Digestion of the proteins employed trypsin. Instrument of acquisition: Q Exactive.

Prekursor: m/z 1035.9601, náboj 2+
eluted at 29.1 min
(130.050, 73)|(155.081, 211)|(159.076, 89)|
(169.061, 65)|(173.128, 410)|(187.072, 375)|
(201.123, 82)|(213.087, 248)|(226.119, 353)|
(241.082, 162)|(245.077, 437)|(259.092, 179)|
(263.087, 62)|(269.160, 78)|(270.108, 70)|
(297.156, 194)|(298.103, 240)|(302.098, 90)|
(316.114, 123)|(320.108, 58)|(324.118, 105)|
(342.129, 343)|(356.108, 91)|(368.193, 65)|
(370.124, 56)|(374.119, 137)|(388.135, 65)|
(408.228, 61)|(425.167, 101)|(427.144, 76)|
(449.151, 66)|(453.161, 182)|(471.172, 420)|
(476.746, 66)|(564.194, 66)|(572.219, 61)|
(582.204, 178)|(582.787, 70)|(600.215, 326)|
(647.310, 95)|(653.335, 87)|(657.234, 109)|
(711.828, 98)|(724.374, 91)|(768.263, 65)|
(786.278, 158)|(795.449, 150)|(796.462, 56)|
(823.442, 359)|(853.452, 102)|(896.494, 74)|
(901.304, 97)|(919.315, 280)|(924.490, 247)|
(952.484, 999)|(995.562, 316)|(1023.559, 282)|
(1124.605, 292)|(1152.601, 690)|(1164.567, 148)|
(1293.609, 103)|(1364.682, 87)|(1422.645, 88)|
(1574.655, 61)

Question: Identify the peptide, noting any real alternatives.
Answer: SLPGAAAERAVEPDEEEGED
Match probability: 99%

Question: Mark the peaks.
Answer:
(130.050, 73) ?|(155.081, 211) ?|(159.076, 89) ?|
(169.061, 65) ?|(173.128, 410) a(2)|(187.072, 375) ?|
(201.123, 82) b(2)|(213.087, 248) ?|(226.119, 353) int PGA|
(241.082, 162) ?|(245.077, 437) y(2)-H2O|(259.092, 179) ?|
(263.087, 62) y(2)|(269.160, 78) ?|(270.108, 70) ?|
(297.156, 194) int PGAA|(298.103, 240) int EEG-H2O|(302.098, 90) y(3)-H2O|
(316.114, 123) int EEG|(320.108, 58) y(3)|(324.118, 105) int EPD-H2O|
(342.129, 343) int EPD|(356.108, 91) int DEE-H2O|(368.193, 65) int PGAAA|
(370.124, 56) int EEE-H2O|(374.119, 137) int DEE|(388.135, 65) int EEE|
(408.228, 61) b(5)-H2O|(425.167, 101) ?|(427.144, 76) ?|
(449.151, 66) y(4)|(453.161, 182) ?|(471.172, 420) int EPDE|
(476.746, 66) ?|(564.194, 66) ?|(572.219, 61) ?|
(582.204, 178) ?|(582.787, 70) ?|(600.215, 326) int PDEEE|
(647.310, 95) ?|(653.335, 87) ?|(657.234, 109) int PDEEEG|
(711.828, 98) ?|(724.374, 91) ?|(768.263, 65) ?|
(786.278, 158) ?|(795.449, 150) ?|(796.462, 56) ?|
(823.442, 359) ?|(853.452, 102) b(9)|(896.494, 74) a(10)|
(901.304, 97) y(8)-H2O|(919.315, 280) y(8)|(924.490, 247) b(10)|
(952.484, 999) ?|(995.562, 316) a(11)|(1023.559, 282) b(11)|
(1124.605, 292) a(12)|(1152.601, 690) b(12)|(1164.567, 148) ?|
(1293.609, 103) ?|(1364.682, 87) b(14)|(1422.645, 88) ?|
(1574.655, 61) y(14)

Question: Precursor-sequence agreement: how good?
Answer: The mass error is +1.5 ppm, as the calculated m/z is 1035.9585.

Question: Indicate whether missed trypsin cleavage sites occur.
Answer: 1 skipped, after R9.